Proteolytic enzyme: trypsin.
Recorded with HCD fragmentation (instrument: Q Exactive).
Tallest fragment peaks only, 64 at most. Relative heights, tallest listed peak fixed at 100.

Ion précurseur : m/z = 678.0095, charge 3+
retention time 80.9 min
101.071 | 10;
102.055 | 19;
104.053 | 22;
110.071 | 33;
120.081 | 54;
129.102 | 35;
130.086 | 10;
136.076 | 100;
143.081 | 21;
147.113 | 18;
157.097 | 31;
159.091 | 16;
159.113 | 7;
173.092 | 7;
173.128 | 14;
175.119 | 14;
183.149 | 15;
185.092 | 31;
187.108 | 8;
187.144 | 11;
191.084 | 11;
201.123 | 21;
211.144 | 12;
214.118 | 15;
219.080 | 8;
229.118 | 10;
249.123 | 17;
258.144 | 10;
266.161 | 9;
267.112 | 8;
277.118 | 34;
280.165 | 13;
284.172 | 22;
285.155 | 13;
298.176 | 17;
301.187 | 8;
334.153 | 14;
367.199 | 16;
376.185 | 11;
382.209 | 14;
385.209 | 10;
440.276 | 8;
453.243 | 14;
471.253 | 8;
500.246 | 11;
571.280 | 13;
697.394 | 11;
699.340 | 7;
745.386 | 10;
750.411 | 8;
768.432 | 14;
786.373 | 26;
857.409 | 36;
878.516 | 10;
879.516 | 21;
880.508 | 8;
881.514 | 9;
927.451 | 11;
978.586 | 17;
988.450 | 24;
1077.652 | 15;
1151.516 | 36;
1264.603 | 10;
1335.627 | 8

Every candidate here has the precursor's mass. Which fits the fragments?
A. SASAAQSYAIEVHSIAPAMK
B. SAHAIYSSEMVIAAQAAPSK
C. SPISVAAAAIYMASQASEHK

The answer is C. Matches among the b and y ions: 1 for A, 1 for B and 17 for C.

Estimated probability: 99%
Peak identities: immonium Q = 101.071 | immonium E = 102.055 | immonium M = 104.053 | immonium H = 110.071 | y1-H2O = 129.102 | y1-NH3 = 130.086 | immonium Y = 136.076 | internal AA = 143.081 | y1 = 147.113 | a2 = 157.097 | internal SV-CO = 159.113 | internal IS-CO = 173.128 | internal PI-CO = 183.149 | b2 = 185.092 | internal SV = 187.108 | internal IS = 201.123 | internal PI = 211.144 | internal AAA = 214.118 | internal SVA = 258.144 | y2-H2O = 266.161 | b3-H2O = 280.165 | y2 = 284.172 | internal AAAA = 285.155 | b3 = 298.176 | b4-H2O = 367.199 | b4 = 385.209 | y4 = 500.246 | y5 = 571.280 | b8 = 697.394 | y6 = 699.340 | b9-H2O = 750.411 | b9 = 768.432 | y7 = 786.373 | y8 = 857.409 | b10 = 881.514 | y9 = 988.450 | y10 = 1151.516 | y11 = 1264.603 | y12 = 1335.627